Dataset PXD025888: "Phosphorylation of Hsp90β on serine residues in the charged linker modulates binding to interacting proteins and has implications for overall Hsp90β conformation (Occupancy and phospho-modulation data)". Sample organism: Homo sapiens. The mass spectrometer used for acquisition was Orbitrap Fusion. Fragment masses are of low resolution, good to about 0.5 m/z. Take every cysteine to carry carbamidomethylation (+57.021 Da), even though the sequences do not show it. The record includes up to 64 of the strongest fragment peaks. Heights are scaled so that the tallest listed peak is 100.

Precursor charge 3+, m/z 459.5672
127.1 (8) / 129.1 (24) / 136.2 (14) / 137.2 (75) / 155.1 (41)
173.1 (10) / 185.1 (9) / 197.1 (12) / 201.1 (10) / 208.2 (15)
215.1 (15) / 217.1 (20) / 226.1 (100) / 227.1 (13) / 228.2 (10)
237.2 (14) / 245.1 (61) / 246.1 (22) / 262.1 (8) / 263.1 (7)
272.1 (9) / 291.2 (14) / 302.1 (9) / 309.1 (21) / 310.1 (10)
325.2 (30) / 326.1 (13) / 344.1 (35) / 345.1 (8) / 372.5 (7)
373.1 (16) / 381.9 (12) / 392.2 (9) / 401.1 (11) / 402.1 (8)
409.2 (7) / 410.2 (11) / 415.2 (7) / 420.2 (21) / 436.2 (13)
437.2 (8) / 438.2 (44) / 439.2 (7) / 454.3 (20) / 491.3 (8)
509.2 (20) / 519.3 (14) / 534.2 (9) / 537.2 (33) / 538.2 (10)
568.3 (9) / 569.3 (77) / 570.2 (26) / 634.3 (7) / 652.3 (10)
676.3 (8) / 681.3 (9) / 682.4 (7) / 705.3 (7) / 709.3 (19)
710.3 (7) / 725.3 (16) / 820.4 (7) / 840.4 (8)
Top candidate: K(+8)GDEVDGVDEVAK(+8)
Chance of being right: 0.99
Modifications: a heavy SILAC label on K1 and a heavy SILAC label on K13
Chemical formula: C44[13C]12H93N11[15N]4O24
Calculated monoisotopic mass: 1375.6802 Da
Mass error: -0.3 ppm
Explained intensity: 56%
Cleavages seen: 10 of 12
From protein: Poly [ADP-ribose] polymerase 1 (PARP1, P09874)
Taxon: Homo sapiens
Neutral mass: 1375.680 Da
Fragment matches: 137.2: y1-18, 155.1: y1, 208.2: y2-18, 226.1: y2, 291.2: b3-18, 309.1: b3, 325.2: y3, 410.2: a4, 420.2: b4-18, 436.2: y4-18, 438.2: b4, 439.2: b4 13C, 454.3: y4, 509.2: a5, 537.2: b5, 538.2: b5 13C, 569.3: y5, 570.2: y5 13C, 634.3: b6-18, 652.3: b6, 709.3: b7, 710.3: b7 13C, 725.3: y7, 840.4: y8